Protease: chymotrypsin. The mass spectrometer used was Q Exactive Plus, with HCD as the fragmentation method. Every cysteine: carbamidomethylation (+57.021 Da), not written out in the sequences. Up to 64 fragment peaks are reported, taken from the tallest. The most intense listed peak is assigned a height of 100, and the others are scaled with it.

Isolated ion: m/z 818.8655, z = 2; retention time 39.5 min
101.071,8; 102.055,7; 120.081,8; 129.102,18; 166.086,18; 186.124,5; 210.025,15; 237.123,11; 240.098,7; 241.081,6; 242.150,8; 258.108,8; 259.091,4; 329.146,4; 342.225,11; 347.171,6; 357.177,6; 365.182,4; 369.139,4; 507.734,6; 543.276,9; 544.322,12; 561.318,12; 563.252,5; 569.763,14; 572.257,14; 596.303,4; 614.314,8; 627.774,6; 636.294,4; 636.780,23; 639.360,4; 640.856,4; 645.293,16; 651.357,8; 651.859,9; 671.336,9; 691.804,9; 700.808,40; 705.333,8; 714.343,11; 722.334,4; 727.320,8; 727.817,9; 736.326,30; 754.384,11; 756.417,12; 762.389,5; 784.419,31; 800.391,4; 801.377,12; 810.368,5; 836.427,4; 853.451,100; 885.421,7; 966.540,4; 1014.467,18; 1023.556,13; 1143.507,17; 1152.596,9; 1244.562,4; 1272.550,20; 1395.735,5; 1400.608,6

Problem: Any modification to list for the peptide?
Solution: No modifications to list.

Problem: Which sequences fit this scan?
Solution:
1. GKRPAEDMEEEQAF [99%]

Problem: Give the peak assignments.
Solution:
- b12^2+, 700.808
- b13^2+, 736.326
- b11^2+, 636.780
- b11, 1272.550
- y1, 166.086
- b9, 1014.467
- b10, 1143.507
- b10^2+, 572.257
- b7, 754.384
- y2, 237.123
- b3, 342.225
- b12-H2O^2+, 691.804
- b13-NH3^2+, 727.817
- internal-EQ, 258.108
- F immonium, 120.081
- b13-H2O^2+, 727.320
- Q immonium, 101.071
- internal-EQ-H2O, 240.098
- E immonium, 102.055
- b8, 885.421
- b11-H2O^2+, 627.774
- y3-H2O, 347.171
- internal-EE-H2O, 241.081
- b9^2+, 507.734
- b12, 1400.608
- b10-H2O^2+, 563.252
- b2, 186.124
- a11, 1244.562
- y3, 365.182
- internal-EQA, 329.146
- b6, 639.360
- internal-EE, 259.091

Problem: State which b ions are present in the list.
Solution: b2, b3, b6, b7, b8, b9, b10, b11, b12 and b13.

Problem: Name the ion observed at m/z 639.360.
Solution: m/z 639.360 corresponds to b6, i.e. the first 6 residues (GKRPAE), charge 1+.

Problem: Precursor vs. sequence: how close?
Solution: A theoretical m/z of 818.8672 puts the error at -2.1 ppm.